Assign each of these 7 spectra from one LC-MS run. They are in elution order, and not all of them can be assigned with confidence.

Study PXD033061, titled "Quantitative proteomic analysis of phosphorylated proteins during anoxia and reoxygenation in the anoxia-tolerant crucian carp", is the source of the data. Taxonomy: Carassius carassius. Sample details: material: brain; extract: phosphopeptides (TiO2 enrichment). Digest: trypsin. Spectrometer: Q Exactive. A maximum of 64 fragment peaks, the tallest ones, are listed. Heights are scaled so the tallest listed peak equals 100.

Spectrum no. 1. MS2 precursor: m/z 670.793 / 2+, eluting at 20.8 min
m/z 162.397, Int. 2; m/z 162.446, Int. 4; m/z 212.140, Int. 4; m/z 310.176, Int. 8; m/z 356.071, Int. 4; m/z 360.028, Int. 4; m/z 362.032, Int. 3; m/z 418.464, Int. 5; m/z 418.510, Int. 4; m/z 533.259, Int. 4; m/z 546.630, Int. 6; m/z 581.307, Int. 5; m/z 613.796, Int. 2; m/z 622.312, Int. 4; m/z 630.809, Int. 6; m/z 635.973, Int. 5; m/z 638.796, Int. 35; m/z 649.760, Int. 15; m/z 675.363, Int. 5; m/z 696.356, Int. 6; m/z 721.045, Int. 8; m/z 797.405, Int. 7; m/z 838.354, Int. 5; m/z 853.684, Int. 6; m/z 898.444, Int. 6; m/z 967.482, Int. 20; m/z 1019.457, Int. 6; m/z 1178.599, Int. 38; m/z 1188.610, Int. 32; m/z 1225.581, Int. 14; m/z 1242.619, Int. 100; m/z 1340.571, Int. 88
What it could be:
  KM(+15.99)S(+79.97)TTGESLYK (likely)
  KM(+15.99)ST(+79.97)TGESLYK (unlikely)
The peaks do not settle the modification site.
Explained peaks for the first candidate: p-CH4SO++ (638.796), y9-H3PO4 (967.482), y2 (310.176), y7 (797.405), y6 (696.356), y8 (898.444), b2-CH4SO (212.140), y5-NH3 (622.312)

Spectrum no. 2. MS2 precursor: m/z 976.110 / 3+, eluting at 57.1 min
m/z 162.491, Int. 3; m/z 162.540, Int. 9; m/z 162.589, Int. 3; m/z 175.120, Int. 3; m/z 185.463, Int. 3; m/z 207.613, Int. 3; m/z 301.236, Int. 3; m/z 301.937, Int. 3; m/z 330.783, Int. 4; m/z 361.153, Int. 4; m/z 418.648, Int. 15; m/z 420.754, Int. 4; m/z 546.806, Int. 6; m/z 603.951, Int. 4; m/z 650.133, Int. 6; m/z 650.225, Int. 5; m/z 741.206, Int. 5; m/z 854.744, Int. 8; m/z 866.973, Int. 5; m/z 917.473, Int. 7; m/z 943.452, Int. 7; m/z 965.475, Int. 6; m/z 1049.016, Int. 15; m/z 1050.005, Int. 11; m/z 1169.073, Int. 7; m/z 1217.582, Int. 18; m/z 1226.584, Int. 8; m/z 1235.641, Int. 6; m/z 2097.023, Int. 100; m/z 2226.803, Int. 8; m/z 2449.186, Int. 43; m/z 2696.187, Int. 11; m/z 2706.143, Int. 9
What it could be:
  YS(+79.97)QGGGSLPAGSTTHLDHYGNTGTGGVVR (unlikely)
  YSQGGGS(+79.97)LPAGSTTHLDHYGNTGTGGVVR (unlikely)
The peaks do not settle the modification site.
Explained peaks for the first candidate: y21 (2097.023), y21++ (1049.016), p-H3PO4+++ (943.452), y24-NH3++ (1169.073), y10 (917.473), b3-H3PO4 (361.153), y1 (175.120)

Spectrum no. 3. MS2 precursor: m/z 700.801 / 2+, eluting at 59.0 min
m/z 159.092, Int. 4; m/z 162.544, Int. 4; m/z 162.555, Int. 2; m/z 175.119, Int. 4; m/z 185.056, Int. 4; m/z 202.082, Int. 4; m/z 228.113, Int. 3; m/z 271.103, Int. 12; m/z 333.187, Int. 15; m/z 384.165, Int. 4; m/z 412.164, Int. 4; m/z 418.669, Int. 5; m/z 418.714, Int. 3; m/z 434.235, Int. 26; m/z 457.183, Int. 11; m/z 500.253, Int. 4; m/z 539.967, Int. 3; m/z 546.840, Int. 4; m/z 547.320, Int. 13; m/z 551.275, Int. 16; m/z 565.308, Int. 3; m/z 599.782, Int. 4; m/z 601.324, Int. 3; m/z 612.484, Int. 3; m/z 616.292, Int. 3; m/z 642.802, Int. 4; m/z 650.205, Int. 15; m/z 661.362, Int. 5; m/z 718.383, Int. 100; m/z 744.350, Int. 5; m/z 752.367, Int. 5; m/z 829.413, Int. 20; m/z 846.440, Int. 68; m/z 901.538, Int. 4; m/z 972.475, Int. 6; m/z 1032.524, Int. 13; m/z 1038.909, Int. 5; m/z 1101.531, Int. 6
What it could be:
  SNS(+79.97)WQGNITGTR (confident)
PTMs: phosphorylation on S3 | Elemental formula: C54H86N19O23P | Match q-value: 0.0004
Explained peaks: y7 (718.383), y8 (846.440), y4 (434.235), y8-NH3 (829.413), y10-H3PO4++ (551.275), y3 (333.187), y9 (1032.524), y5 (547.320), b3-H3PO4 (271.103), b4-H3PO4 (457.183), y6 (661.362), b2-NH3 (185.056), b2 (202.082), y1 (175.119), immonium W (159.092)

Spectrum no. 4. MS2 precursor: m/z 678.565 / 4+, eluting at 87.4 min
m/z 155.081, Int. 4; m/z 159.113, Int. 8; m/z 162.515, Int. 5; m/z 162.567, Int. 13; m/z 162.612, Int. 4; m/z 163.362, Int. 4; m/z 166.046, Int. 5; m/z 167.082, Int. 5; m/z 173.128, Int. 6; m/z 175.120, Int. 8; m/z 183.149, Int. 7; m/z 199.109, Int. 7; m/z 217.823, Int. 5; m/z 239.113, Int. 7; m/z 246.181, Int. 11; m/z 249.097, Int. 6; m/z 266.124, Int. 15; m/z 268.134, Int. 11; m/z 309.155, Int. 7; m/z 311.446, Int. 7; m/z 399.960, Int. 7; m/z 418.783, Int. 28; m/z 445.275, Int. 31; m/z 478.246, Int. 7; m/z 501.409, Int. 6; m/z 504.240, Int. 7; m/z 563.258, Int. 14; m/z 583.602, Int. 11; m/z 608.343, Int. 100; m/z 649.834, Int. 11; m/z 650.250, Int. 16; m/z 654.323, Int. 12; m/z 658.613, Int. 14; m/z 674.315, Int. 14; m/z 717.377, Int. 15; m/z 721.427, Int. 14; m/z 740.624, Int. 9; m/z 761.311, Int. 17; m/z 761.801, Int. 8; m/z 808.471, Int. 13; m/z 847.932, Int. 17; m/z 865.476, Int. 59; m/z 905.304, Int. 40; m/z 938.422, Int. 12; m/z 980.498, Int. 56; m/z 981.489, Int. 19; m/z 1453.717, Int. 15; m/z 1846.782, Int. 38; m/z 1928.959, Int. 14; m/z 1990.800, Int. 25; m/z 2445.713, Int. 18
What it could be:
  HQDS(+79.97)LEDIAHTHGPLDGSLYAQVK (likely)
  HQDSLEDIAHT(+79.97)HGPLDGSLYAQVK (unlikely)
The peaks do not settle the modification site.
Explained peaks for the first candidate: y5 (608.343), y8 (865.476), y9 (980.498), b7 (905.304), b16 (1846.782), y4 (445.275), b18 (1990.800), b13++ (761.311), b2 (266.124), p-NH3++++ (674.315), y6 (721.427), b5-H3PO4 (563.258), y7 (808.471), y2 (246.181), internal HT (239.113), b2-NH3 (249.097), internal GP (155.081)

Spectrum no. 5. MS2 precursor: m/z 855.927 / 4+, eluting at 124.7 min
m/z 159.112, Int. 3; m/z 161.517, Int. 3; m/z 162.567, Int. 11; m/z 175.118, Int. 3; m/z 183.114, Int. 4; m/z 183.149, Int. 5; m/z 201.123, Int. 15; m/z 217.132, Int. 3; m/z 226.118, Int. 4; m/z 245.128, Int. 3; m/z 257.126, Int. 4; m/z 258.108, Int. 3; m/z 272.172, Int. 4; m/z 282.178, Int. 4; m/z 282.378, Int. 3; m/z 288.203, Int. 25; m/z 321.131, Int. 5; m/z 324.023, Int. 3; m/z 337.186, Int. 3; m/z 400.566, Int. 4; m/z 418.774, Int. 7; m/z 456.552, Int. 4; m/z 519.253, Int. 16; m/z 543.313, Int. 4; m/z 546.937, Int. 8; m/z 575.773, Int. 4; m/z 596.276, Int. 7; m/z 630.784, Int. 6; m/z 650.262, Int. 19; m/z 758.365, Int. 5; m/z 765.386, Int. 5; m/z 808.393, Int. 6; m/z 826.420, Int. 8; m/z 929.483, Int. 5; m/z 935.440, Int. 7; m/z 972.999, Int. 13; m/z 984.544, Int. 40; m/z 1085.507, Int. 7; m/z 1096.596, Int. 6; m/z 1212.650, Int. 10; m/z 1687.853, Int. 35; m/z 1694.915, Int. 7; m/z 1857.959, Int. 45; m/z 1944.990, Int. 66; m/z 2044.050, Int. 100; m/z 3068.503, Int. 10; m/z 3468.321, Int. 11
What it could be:
  EVSSRPST(+79.97)PGLSVVSGISATSEDIPNKIEDLR (unlikely)
  EVSSRPS(+79.97)TPGLSVVSGISATSEDIPNKIEDLR (unlikely)
  EVS(+79.97)SRPSTPGLSVVSGISATSEDIPNKIEDLR (unlikely)
  EVSS(+79.97)RPSTPGLSVVSGISATSEDIPNKIEDLR (unlikely)
The peaks do not settle the modification site.
Explained peaks for the first candidate: y19 (2044.050), y18 (1944.990), y17 (1857.959), y8 (984.544), y15 (1687.853), y2 (288.203), a2 (201.123), y18++ (972.999), y10 (1212.650), b11++ (596.276), b12-H2O++ (630.784), y17++ (929.483), y13++ (765.386), y1 (175.118)

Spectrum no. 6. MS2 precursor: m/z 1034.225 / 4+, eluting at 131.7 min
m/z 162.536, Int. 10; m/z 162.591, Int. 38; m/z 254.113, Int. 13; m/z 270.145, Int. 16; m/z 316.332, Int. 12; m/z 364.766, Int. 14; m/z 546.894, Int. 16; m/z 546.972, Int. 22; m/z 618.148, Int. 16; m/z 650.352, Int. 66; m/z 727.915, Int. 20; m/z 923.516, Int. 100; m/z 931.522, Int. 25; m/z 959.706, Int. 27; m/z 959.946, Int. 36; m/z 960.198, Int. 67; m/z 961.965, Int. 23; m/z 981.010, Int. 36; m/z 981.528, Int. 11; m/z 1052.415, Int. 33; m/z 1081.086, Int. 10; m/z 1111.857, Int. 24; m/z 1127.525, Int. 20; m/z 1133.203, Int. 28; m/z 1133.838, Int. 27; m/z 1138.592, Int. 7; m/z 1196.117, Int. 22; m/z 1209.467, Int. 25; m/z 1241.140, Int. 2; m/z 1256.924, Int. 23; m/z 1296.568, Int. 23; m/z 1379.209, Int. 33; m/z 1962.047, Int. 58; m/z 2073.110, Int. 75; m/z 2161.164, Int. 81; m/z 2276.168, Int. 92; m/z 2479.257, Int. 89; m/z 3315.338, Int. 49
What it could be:
  SLS(+79.97)PSSVSSDSTYEM(+15.99)GFDSLDGSLHNLRPSMSGLHLVK (unlikely)
  S(+79.97)LSPSSVSSDSTYEM(+15.99)GFDSLDGSLHNLRPSMSGLHLVK (unlikely)
The peaks do not settle the modification site.
Explained peaks for the first candidate: y17++ (923.516), y21 (2276.168), y20 (2161.164), y18++ (981.010), b3-H3PO4 (270.145), y20++ (1081.086), y21++ (1138.592)

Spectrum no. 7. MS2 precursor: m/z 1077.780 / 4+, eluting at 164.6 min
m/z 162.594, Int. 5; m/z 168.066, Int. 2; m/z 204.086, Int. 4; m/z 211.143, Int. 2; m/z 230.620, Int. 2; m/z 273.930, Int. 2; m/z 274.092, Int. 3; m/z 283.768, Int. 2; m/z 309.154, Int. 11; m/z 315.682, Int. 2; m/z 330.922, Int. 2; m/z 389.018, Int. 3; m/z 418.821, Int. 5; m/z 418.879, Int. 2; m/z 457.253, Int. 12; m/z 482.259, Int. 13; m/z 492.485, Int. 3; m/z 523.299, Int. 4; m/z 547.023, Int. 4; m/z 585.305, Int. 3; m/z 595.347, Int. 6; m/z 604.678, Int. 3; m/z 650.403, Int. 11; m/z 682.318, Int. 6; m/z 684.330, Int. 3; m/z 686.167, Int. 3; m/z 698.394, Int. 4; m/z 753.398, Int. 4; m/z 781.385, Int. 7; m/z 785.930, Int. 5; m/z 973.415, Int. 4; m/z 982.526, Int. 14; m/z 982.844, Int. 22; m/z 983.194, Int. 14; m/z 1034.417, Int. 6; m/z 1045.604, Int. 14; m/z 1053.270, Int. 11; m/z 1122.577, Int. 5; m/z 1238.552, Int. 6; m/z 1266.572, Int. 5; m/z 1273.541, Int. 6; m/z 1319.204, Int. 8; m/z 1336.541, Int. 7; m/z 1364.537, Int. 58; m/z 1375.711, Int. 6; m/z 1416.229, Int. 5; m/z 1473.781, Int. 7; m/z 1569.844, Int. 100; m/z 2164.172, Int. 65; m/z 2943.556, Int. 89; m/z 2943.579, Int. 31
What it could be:
  RSDS(+79.97)M(+15.99)TFLGC(+57.02)IPPNPFEVPLAEAIPLADQPHLLQPNAR (unlikely)
  RS(+79.97)DSM(+15.99)TFLGC(+57.02)IPPNPFEVPLAEAIPLADQPHLLQPNAR (unlikely)
  RSDSM(+15.99)T(+79.97)FLGC(+57.02)IPPNPFEVPLAEAIPLADQPHLLQPNAR (unlikely)
The peaks do not settle the modification site.
Explained peaks for the first candidate: y14 (1569.844), y20 (2164.172), b11 (1364.537), y9 (1045.604), internal PLAEA (482.259), y4 (457.253), p-H3PO4++++ (1053.270), internal PPN (309.154), a11 (1336.541), b12-H3PO4++ (682.318), b8 (1034.417), y25++ (1375.711), internal PLAEAI (595.347), b11-H3PO4 (1266.572), y9++ (523.299), y6 (698.394), y5 (585.305), internal PNPFEV (684.330), internal IP (211.143)